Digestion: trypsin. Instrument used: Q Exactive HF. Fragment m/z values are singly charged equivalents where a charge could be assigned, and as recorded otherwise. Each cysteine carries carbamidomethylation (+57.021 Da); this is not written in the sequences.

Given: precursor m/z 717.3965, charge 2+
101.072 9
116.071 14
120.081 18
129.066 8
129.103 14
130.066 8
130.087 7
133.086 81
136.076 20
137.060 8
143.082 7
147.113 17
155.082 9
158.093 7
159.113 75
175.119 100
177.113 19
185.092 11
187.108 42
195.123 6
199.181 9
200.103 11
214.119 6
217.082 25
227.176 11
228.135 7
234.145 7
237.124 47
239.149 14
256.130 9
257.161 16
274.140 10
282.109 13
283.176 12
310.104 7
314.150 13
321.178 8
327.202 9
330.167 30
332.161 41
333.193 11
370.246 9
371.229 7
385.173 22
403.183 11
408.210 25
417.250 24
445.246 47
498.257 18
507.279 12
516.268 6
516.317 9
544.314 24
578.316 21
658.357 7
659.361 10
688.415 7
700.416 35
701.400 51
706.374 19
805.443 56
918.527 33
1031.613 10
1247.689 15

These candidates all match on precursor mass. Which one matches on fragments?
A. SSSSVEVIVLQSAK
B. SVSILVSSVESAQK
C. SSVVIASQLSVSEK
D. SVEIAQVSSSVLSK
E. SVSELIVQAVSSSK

SVSELIVQAVSSSK, listed as E. Matches among the b and y ions: 1 for A, 4 for B, 2 for C, 4 for D and 15 for E.

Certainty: 99%
Fragment annotation:
y1: 147.113
y2: 234.145
y3: 321.178
y4: 408.210
y5: 507.279
y6: 578.316
y7: 706.374
y8: 805.443
y9: 918.527
y10: 1031.613
y12: 1247.689
b2: 187.108
b3: 274.140
b4: 403.183
b5: 516.268
y1-H2O: 129.103
y1-NH3: 130.087
b3-H2O: 256.130
b4-H2O: 385.173
b5-H2O: 498.257
a2: 159.113
internal SEL: 330.167
Q immonium: 101.072